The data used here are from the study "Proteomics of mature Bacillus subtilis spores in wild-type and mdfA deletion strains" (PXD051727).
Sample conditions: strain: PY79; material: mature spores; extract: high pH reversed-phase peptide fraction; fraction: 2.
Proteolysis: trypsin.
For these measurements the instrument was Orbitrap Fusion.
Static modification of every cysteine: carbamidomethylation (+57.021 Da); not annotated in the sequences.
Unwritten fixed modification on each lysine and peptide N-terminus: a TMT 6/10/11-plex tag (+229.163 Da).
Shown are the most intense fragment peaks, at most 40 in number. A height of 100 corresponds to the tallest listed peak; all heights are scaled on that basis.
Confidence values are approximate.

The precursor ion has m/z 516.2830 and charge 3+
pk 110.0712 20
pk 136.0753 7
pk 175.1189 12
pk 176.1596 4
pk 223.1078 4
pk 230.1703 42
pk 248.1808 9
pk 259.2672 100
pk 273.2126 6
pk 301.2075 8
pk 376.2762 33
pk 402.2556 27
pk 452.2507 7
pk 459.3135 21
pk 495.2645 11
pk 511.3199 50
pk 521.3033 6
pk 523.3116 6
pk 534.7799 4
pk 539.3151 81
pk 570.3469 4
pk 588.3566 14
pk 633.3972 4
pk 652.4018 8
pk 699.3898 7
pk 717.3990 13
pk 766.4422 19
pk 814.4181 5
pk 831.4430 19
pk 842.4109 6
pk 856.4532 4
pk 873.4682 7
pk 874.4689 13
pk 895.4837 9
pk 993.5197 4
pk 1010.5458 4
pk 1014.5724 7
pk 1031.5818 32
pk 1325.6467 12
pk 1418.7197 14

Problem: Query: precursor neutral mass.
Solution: First m/z − 1.00728, then × 3: 1545.827 Da.

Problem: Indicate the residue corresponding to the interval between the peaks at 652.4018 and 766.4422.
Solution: The spacing comes out at 114.0404. That corresponds to asparagine (N), residue mass 114.0429.

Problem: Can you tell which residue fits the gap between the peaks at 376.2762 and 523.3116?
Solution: Here the gap is 147.0354, a match for methionine (M) with oxidation with its residue mass of 147.0354.

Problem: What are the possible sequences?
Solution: ATHINEEM(ox)K
Assignment confidence: 0.99

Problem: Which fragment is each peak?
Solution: 110.0712 [H immonium], 230.1703 [tag ion], 273.2126 [a1], 301.2075 [b1], 376.2762 [y1], 402.2556 [b2], 459.3135 [y2-CH4SO], 511.3199 [a3], 521.3033 [b3-H2O], 523.3116 [y2], 539.3151 [b3], 588.3566 [y3-CH4SO], 652.4018 [b4], 717.3990 [y4-CH4SO], 766.4422 [b5], 831.4430 [y5-CH4SO], 895.4837 [b6]

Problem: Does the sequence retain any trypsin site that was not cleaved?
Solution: It has none.

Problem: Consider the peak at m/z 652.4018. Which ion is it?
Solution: The ion b4 accounts for m/z 652.4018: the first 4 residues (ATHI), charge 1+.

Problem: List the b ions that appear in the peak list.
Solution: b1, b2, b3, b4, b5 and b6.